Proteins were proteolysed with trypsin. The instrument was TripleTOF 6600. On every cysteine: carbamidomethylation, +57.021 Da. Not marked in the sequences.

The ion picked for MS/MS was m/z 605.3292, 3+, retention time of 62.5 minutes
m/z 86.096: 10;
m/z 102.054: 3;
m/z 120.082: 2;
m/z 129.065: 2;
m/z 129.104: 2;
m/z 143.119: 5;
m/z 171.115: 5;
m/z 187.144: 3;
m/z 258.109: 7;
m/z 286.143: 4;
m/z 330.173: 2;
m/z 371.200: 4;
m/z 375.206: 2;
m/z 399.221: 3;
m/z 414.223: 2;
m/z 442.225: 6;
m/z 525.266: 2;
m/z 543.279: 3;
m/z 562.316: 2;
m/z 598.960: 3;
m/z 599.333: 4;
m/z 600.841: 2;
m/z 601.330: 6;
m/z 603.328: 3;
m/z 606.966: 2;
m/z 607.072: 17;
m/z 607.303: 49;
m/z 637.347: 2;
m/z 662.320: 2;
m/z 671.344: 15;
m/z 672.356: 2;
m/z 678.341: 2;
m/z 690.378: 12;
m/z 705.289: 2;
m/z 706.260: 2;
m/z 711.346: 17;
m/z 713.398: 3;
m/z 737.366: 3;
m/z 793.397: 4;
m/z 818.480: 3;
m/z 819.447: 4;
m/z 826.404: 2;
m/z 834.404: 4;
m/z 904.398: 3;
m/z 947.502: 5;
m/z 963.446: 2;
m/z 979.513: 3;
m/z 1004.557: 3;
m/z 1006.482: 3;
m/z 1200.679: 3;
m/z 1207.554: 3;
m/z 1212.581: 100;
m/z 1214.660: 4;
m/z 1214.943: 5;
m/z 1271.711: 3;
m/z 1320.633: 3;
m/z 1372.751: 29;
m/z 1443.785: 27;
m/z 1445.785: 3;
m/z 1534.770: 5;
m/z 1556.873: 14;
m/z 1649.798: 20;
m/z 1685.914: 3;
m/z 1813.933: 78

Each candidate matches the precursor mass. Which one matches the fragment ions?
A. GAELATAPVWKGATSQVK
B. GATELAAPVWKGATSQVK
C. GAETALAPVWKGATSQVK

Answer: A

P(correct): 99%
Fragment ions: 86.096 -> immonium L/I; 102.054 -> immonium E; 129.065 -> b2; 129.104 -> y1-H2O; 258.109 -> b3; 442.225 -> b5; 525.266 -> b6-H2O; 543.279 -> b6; 562.316 -> y5; 599.333 -> parent-H2O+++; 600.841 -> y11++; 672.356 -> y7-H2O; 690.378 -> y7; 713.398 -> y14-H2O++; 818.480 -> y8; 1004.557 -> y9; 1200.679 -> y11; 1271.711 -> y12; 1372.751 -> y13; 1443.785 -> y14; 1556.873 -> y15; 1685.914 -> y16